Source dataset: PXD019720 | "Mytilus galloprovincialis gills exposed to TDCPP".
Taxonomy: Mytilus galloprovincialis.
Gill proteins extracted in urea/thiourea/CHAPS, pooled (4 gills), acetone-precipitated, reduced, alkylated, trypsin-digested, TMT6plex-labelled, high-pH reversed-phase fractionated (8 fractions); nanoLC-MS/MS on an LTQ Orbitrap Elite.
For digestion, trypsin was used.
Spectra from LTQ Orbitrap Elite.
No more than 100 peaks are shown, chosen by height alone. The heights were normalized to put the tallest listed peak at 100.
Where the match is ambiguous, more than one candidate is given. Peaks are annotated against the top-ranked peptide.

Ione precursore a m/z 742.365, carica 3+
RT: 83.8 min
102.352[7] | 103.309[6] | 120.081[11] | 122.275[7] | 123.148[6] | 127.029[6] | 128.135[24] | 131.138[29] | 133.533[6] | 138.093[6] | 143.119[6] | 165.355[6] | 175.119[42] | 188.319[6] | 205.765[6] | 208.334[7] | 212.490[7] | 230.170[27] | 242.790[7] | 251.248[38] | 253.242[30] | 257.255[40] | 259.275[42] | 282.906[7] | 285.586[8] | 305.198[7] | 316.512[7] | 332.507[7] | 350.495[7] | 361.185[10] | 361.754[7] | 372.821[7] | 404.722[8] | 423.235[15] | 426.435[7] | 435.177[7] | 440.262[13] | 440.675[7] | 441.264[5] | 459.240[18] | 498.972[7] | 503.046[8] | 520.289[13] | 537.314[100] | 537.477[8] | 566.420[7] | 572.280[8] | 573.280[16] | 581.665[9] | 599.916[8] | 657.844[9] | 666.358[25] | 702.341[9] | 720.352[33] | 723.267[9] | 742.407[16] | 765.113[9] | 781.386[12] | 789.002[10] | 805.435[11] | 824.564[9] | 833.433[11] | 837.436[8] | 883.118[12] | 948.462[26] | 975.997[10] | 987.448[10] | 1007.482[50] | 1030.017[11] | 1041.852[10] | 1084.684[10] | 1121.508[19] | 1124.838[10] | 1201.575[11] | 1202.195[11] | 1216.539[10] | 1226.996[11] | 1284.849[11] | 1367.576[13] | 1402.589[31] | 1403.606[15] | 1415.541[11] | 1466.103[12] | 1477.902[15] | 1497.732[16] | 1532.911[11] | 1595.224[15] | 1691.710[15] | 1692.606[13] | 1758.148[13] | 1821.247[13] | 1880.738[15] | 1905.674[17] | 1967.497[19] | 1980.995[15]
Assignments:
175.119 → y1
440.262 → y4
537.314 → y5
666.358 → y6
781.386 → y7
1007.482 → y9
459.240 → b2
573.280 → b3
720.352 → b4
833.433 → b5
948.462 → b6
423.235 → y4-NH3
520.289 → y5-NH3
702.341 → b4-H2O
1201.575 → b8-NH3
120.081 → immonium F
230.170 → intact tag
128.135 → reporter
131.138 → reporter
441.264 → y4 13C
Putative IDs:
* [+229.1629]-NDNFIDRNPEDEPPPAR | secure
Modifications: a TMT 6/10/11-plex tag on the N-terminus; Elemental formula: C92[13C]4H146N27[15N]O33; Explained intensity: 36%; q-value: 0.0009; Source protein: Erythrocyte membrane protein band 4.1 (MGAL_10B051816, A0A8B6ENJ2); Residues: 392-408